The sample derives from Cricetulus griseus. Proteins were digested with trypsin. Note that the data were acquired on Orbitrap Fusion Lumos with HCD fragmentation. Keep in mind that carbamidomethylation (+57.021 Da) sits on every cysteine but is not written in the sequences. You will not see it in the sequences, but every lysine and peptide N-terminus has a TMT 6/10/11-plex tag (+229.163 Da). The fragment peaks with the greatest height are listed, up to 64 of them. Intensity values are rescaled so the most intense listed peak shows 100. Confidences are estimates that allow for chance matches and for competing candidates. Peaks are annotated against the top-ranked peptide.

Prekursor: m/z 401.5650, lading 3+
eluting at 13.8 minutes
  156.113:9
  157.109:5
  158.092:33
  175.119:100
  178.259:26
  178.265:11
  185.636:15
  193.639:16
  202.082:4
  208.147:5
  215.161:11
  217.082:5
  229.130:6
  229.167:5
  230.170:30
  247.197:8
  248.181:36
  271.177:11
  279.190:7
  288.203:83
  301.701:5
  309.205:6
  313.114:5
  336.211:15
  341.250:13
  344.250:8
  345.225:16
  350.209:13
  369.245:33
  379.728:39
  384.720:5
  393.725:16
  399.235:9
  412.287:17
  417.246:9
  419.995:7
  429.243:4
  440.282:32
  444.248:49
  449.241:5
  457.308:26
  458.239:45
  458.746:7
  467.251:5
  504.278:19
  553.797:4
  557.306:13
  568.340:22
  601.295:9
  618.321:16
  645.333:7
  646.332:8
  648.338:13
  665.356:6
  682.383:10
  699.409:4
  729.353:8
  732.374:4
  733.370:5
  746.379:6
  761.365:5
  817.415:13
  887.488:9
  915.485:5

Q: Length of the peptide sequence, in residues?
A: It contains 8 residues.

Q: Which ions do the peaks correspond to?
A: 157.11: y1-H2O; 158.09: y1-NH3; 175.12: y1; 193.64: b1++; 202.08: internal NS; 217.08: internal SE; 230.17: tag ion; 271.18: y2-NH3; 288.20: y2; 350.21: b4++; 384.72: b5-H2O++; 393.73: b5++; 399.24: y3-H2O; 417.25: y3; 440.28: b2-NH3; 449.24: b6-H2O++; 457.31: b2; 504.28: y4; 568.34: b3-NH3; 601.30: y5-NH3; 618.32: y5; 682.38: b4-NH3; 699.41: b4; 729.35: y6-NH3; 746.38: y6; 817.42: y7; 887.49: a6; 915.49: b6

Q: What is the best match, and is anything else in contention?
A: RAQNSEIR
Confidence in the match: 0.99

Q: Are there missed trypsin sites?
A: 1 (after R1).

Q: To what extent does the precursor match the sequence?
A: Referenced to the computed m/z of 401.5650, the error is +0.1 ppm.